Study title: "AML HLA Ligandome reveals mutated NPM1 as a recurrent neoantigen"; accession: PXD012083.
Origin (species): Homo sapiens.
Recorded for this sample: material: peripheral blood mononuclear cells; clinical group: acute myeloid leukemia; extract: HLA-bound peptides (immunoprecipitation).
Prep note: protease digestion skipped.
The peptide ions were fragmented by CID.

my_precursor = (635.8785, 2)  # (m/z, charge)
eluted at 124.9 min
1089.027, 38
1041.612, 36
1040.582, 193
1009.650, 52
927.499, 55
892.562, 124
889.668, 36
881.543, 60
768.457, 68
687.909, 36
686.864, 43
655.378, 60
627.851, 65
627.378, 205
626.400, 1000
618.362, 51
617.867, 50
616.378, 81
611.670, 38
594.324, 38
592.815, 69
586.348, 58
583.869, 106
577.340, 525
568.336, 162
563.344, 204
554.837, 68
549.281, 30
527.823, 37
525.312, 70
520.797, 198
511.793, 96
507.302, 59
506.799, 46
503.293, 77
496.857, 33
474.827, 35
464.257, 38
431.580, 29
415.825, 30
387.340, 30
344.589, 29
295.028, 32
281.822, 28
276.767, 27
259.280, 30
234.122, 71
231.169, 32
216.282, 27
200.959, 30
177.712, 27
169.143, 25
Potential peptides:
1. NFKLLSHSLLV, probability 99%
Modifications: none; Monoisotopic mass: 1269.7445 Da; Precursor mass error: -1.6 ppm; Explained intensity: 42%; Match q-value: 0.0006; Protein match: Hemoglobin subunit alpha (HBA, P01966); Precursor neutral mass: 1269.742 Da; Order not fixed by the main ion series: N1-F2, H7-S8
Peaks accounted for:
231.169,y2
234.122,a2
464.257,b8++
503.293,b4
511.793,b9-H2O++
520.797,b9++
568.336,y5
577.340,b10++
616.378,b5
627.378,precursor-NH3++
655.378,y6
768.457,y7
881.543,y8
927.499,b8
1009.650,y9
1040.582,b9